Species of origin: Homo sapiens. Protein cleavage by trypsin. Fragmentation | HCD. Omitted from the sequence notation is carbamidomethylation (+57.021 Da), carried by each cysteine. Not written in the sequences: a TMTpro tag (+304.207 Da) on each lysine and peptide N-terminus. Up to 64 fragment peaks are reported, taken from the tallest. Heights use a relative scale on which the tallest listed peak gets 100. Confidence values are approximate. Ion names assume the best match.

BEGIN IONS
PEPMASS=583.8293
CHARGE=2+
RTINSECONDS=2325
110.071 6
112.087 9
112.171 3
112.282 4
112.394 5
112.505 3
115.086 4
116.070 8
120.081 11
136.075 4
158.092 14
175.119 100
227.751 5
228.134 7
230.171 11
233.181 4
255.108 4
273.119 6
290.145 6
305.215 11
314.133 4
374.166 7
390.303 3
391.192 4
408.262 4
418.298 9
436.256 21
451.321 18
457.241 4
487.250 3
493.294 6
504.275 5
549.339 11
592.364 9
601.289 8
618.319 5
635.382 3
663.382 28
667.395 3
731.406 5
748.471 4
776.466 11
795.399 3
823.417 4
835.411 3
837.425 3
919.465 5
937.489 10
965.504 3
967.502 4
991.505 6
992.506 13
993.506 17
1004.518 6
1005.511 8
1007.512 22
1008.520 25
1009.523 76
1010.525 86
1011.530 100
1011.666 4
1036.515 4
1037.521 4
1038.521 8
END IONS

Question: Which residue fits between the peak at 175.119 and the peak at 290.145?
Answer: The interval measures 115.026 and matches aspartate (D), residue mass 115.027.

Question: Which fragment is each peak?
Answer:
ion	m/z
Imm-R-NH3	112.087
y1-NH3	158.092
y1	175.119
y2-NH3	273.119
y2	290.145
cleaved tag	305.215
y3-NH3	374.166
y3	391.192
a1	408.262
b1	436.256
y4-NH3	487.250
y4	504.275
b2	549.339
y5-NH3	601.289
y5	618.319
a3	635.382
b3	663.382
y6	731.406
a4	748.471
b4	776.466

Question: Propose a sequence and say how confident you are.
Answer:
  MLNLTDR [high, 99%]

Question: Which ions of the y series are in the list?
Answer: y1, y2, y3, y4, y5 and y6.